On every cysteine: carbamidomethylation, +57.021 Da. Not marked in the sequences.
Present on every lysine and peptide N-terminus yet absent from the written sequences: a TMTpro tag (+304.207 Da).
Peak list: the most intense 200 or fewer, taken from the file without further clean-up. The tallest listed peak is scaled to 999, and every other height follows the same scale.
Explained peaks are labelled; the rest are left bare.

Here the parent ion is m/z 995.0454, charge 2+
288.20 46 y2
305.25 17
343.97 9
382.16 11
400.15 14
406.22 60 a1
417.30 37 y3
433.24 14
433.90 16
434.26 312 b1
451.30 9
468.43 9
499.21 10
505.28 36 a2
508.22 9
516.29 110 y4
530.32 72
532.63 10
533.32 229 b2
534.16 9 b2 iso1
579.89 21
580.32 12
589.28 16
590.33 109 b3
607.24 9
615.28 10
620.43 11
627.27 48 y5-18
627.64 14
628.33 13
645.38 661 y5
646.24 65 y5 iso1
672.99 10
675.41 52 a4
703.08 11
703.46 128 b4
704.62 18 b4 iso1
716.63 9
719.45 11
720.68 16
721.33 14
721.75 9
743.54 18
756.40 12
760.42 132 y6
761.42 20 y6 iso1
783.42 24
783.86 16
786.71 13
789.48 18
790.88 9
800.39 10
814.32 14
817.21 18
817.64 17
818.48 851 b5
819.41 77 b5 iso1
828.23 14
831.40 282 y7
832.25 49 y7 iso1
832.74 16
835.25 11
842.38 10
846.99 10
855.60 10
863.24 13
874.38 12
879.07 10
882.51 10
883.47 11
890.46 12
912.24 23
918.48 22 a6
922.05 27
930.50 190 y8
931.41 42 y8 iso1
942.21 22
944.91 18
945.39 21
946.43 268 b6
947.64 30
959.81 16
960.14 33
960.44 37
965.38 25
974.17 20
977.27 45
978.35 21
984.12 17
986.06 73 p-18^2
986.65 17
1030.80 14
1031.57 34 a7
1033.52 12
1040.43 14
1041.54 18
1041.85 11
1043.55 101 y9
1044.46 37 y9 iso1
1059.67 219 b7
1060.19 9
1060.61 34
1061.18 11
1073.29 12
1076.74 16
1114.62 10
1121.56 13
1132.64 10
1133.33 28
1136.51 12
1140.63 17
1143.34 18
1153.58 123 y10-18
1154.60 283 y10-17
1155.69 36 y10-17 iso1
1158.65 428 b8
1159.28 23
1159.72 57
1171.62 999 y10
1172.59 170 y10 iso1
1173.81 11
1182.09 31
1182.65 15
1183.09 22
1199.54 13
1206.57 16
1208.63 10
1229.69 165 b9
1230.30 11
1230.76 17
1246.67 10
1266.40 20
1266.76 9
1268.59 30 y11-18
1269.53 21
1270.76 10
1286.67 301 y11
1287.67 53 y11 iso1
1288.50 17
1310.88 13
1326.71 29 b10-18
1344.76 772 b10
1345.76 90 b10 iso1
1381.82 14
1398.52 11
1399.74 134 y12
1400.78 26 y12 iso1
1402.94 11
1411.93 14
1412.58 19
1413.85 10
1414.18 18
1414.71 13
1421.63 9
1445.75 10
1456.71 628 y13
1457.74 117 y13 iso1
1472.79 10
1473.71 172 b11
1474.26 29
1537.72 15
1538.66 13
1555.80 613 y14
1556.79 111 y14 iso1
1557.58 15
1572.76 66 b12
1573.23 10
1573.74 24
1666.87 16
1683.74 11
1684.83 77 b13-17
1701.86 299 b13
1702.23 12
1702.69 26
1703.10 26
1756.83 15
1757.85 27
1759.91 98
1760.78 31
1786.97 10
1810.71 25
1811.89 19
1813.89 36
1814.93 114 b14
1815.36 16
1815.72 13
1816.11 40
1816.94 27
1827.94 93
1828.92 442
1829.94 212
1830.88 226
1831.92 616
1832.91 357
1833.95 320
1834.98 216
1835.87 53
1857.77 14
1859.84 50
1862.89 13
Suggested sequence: EVGLDQLVADEVELR, probability 99%
Modifications: only the fixed ones
Chemical formula: C80[13C]7H146N20[15N]2O30
Monoisotopic mass: 1988.0751 Da
Bond coverage: 14 of 14
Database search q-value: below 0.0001
Protein match: site-specific DNA-methyltransferase (adenine-specific) (KY5_6035, A0A291QHY2)
Protein's organism: Streptomyces formicae

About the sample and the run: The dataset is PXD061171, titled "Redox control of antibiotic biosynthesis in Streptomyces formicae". Species of origin: Streptomyces formicae. Experimental condition: material: whole-cell biomass; medium: SFM agar; time: 5 days growth. Enzymatic digestion was performed using trypsin. Run on Orbitrap Eclipse, fragmented with CID. Fragments were measured at unit resolution, so match them within 0.5 m/z.